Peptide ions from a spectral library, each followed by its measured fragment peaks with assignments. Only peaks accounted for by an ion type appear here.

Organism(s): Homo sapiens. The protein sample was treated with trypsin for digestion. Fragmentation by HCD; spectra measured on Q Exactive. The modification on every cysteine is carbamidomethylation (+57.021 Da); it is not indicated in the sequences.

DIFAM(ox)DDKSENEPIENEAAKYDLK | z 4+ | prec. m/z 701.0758
102.06 7 imm(E)
120.08 41 imm(F)
129.10 18 y1-H2O
130.09 6 y1-NH3
147.11 12 y1
183.15 11 int PI-CO
191.12 9 int FA-CO
201.12 100 a2
211.14 5 int PI
219.11 7 int FA
226.08 4 int EN-H2O
229.12 24 b2
242.19 4 y2-H2O
244.09 5 int EN
260.20 31 y2
340.19 5 int EPI
375.22 3 y3
376.19 6 b3
464.25 4 y12^3
526.27 4 y9^2
538.29 6 y4
583.27 3 int PIENE
590.79 5 y10^2
647.34 3 y11^2
666.38 5 y5
687.35 4 y12-NH3^2
695.86 31 y12^2
737.42 6 y6
785.69 5 y20^3
808.45 11 y7
809.37 5 y21^3
858.40 6 y22^3
937.50 4 y8
1051.54 13 y9
1162.57 4 y10-H2O
1163.56 6 y10-NH3
1180.58 16 y10
1293.66 3 y11
1390.72 7 y12
Estimated probability: 99%

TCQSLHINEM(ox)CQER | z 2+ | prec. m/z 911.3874
101.07 9 imm(Q)
110.07 5 imm(H)
175.12 15 y1
216.10 2 int QS
251.15 4 int LH
262.09 20 b2
289.10 3 int CQ
304.16 4 y2
390.14 8 b3
459.17 13 b4-H2O
477.17 14 b4
562.26 5 a5
572.25 8 b5-H2O
584.76 6 y9-CH4SO^2
590.26 5 b5
592.25 7 y4
616.76 11 y9^2
673.30 4 y10^2
675.29 6 y5-CH4SO
699.32 13 a6
709.31 6 b6-H2O
716.82 4 y11^2
727.32 30 b6
739.28 6 y5
771.84 5 y12-H2O^2
772.33 6 y12-NH3^2
780.85 2 y12^2
804.33 5 y6-CH4SO
812.41 5 a7
828.86 5 y13-CH4SO^2
840.40 21 b7
860.86 2 y13^2
861.36 5 y13^2 13C
868.33 6 y6
879.39 100 prec-CH4SO^2
902.38 7 prec-H2O^2
902.88 13 prec-NH3^2
918.37 36 y7-CH4SO
954.44 7 b8
982.37 38 y7
1031.46 31 y8-CH4SO
1083.49 8 b9
1095.45 27 y8
1168.51 40 y9-CH4SO
1232.51 37 y9
1281.60 8 y10-CH4SO
1345.60 7 y10
1368.62 11 y11-CH4SO
1432.63 7 y11
1496.69 2 y12-CH4SO
Estimated probability: 99%